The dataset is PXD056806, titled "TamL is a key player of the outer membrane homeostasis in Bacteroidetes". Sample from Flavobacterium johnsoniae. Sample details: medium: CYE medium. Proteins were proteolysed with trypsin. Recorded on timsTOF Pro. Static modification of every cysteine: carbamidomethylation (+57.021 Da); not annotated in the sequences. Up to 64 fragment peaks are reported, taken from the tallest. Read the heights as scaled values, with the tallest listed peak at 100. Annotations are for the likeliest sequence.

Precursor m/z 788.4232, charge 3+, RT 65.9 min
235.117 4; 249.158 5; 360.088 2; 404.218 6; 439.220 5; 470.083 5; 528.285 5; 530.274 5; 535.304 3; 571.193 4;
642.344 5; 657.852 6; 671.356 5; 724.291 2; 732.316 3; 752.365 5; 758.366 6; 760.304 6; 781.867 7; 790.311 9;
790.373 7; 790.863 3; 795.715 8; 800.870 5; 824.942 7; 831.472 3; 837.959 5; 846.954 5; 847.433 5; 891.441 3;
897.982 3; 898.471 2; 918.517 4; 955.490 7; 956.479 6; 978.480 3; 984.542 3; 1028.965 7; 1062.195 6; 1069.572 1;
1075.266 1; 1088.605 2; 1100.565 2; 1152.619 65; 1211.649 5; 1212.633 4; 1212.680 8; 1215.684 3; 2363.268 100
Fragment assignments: 2363.268 = p; 1152.619 = y10; 528.285 = y9++; 846.954 = y15++; 671.356 = b6; 837.959 = y15-H2O++; 1211.649 = b11; 918.517 = y8; 831.472 = y7; 1100.565 = b20-NH3++
Match: LLDLDTPSKLDPHSSIFTHVK [high, 90%]
Chemical formula: C107H171N27O33; Bonds covered: 5 of 20; Observed mass: 2362.248 Da; Residues whose order the peaks leave open: L1-T6, P7-D11, S15-K21